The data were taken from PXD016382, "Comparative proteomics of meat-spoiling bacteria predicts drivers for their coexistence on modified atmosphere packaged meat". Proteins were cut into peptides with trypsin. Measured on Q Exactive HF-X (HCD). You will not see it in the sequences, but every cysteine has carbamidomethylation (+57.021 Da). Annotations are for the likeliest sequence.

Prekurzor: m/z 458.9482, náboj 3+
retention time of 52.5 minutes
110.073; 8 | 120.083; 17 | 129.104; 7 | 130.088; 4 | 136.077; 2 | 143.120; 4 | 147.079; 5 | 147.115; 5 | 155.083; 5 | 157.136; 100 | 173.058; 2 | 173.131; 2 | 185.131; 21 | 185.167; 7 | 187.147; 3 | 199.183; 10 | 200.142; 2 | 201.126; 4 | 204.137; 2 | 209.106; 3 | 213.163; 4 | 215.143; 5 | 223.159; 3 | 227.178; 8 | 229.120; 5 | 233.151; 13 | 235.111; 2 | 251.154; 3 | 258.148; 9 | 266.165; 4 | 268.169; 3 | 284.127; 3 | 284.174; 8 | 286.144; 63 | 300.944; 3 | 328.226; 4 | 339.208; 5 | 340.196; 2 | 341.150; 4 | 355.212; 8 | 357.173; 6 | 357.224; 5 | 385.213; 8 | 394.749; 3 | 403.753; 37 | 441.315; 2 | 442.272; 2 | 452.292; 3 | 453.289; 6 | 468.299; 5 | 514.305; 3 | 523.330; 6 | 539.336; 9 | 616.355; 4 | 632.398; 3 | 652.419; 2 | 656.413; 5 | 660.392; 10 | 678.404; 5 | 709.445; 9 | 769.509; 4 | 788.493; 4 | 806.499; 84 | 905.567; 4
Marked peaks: imm H 110.073, y1-H2O+ 129.104, y1-NH3+ 130.088, y1+ 147.115, internal-PG 155.083, a2+ 157.136, internal-GD 173.058, b2+ 185.131, internal-IV-CO 185.167, internal-DI-CO 201.126, internal-AH 209.106, internal-IV 213.163, internal-DI 229.120, y2-H2O+ 266.165, internal-PGL 268.169, y2+ 284.174, internal-IGD 286.144, internal-PGLA 339.208, y3+ 355.212, internal-GDIV 385.213, y8++ 403.753, internal-PGLAL 452.292, y9++ 453.289, y4+ 468.299, internal-PGLALA 523.330, y5+ 539.336, y6+ 652.419, y7+ 709.445, y8+ 806.499, y9+ 905.567
Proposed peptide: AIGDIVPGLALAHK, 0.99
Mods: none; Elemental formula: C63H107N17O17; Theoretical neutral mass: 1373.8031 Da; Precursor mass error: +14.3 ppm; Explained intensity: 73%; Cleavage: one end was not made by the enzyme